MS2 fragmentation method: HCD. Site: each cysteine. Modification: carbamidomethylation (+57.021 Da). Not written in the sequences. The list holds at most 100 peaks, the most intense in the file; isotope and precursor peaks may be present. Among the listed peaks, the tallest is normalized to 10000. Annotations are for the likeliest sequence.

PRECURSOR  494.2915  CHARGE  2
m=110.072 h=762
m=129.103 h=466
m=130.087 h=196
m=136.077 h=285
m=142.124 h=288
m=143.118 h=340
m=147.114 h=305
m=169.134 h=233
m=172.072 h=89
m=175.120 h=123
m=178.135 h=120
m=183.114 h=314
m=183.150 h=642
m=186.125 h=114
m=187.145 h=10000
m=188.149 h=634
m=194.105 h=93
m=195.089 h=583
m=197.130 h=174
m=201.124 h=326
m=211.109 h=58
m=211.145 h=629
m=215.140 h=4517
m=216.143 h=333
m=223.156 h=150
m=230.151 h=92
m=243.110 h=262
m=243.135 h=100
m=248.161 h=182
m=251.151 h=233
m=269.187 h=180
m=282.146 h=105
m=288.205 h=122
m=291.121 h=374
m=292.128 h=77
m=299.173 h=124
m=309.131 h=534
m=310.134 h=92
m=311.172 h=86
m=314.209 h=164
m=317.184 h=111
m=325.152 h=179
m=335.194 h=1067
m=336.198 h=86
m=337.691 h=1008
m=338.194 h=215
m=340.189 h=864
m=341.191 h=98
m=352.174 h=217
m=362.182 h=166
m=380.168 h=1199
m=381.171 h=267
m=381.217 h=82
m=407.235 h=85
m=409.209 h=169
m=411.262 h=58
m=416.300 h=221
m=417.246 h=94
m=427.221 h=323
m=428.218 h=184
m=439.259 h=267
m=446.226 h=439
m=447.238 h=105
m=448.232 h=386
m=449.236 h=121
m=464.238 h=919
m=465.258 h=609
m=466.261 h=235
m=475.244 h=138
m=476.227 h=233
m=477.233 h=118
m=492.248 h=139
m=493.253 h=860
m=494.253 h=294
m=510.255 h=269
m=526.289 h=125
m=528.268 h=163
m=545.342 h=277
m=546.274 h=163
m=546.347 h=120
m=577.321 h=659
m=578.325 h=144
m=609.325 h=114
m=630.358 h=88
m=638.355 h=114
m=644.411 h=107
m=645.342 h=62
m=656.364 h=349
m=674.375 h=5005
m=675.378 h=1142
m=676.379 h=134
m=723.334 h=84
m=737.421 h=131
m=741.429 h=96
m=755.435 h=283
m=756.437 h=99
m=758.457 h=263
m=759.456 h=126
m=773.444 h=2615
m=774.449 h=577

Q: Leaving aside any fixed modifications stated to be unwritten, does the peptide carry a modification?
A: No.

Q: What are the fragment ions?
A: 187.15 (a2) | 674.38 (y6) | 215.14 (b2) | 773.44 (y7) | 675.38 (y6 M+1) | 335.19 (y3) | 337.69 (y6^2) | 464.24 (y4) | 340.19 (PLE internal) | 577.32 (y5) | 183.15 (PL-28 internal) | 188.15 (a2 M+1) | 211.15 (PL internal) | 774.45 (y7 M+1) | 129.10 (y1-18) | 446.23 (y4-18) | 656.36 (y6-18) | 216.14 (b2 M+1) | 427.22 (PLES internal) | 147.11 (y1) | 755.44 (y7-18) | 439.26 (VPLE internal) | 338.19 (y6^2 M+1) | 130.09 (y1-17) | 248.16 (y2) | 197.13 (b2-18) | 314.21 (b3) | 528.27 (PLEST internal) | 578.33 (y5 M+1) | 676.38 (y6 M+2) | 317.18 (y3-18) | 243.14 (LE internal) | 756.44 (y7-18 M+1) | 341.19 (PLE internal M+1) | 230.15 (y2-18) | 336.20 (y3 M+1) | 411.26 (b4)

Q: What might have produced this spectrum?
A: TIVPLESTK - 0.99